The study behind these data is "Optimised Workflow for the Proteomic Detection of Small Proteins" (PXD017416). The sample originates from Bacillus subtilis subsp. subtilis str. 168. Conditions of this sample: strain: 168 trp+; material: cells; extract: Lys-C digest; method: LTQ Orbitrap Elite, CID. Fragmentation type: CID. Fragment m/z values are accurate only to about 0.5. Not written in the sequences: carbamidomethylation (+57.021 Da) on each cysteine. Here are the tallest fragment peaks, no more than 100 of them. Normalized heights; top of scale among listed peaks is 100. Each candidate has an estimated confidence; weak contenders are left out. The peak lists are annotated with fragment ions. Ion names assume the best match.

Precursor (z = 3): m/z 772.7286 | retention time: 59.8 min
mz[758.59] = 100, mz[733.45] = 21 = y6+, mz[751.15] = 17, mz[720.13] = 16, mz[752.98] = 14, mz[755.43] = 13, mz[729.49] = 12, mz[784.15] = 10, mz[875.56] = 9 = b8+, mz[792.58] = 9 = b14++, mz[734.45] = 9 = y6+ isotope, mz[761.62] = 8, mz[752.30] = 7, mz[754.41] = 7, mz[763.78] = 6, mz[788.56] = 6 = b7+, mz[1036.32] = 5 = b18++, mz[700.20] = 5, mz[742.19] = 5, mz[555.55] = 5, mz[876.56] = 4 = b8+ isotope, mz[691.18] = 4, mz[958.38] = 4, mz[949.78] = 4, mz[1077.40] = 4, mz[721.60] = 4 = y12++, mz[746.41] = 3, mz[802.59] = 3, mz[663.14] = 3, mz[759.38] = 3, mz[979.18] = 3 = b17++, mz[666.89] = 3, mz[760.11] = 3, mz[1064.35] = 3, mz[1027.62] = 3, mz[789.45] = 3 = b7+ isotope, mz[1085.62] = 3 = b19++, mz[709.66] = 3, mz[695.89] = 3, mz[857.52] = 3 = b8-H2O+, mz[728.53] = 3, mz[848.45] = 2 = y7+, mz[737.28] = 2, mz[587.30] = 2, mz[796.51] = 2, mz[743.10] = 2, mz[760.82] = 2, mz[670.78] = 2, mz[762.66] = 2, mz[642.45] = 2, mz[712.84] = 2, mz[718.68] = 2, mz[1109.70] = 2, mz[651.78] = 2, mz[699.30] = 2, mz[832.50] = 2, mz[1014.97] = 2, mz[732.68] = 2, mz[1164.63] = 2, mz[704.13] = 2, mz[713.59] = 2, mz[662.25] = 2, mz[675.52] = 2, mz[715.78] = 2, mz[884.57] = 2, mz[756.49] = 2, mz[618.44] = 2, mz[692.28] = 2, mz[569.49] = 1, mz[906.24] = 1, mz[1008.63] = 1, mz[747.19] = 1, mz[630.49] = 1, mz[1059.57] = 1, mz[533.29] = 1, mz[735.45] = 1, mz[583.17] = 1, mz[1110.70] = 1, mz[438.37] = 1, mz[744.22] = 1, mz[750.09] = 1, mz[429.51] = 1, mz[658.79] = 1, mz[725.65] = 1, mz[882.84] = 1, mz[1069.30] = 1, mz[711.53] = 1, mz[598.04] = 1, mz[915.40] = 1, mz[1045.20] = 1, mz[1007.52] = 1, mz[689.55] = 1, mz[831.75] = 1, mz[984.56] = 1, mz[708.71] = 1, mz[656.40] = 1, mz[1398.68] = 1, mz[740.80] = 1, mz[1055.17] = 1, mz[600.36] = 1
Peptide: RLGYQAVSPHSK[Carbamyl]TDPFENVK (0.25); [Carbamyl]-RLGYQAVSPHSKTDPFENVK (0.10); anything else (0.65)
The site of the modification is ambiguous.
Observed mass: 2315.164 Da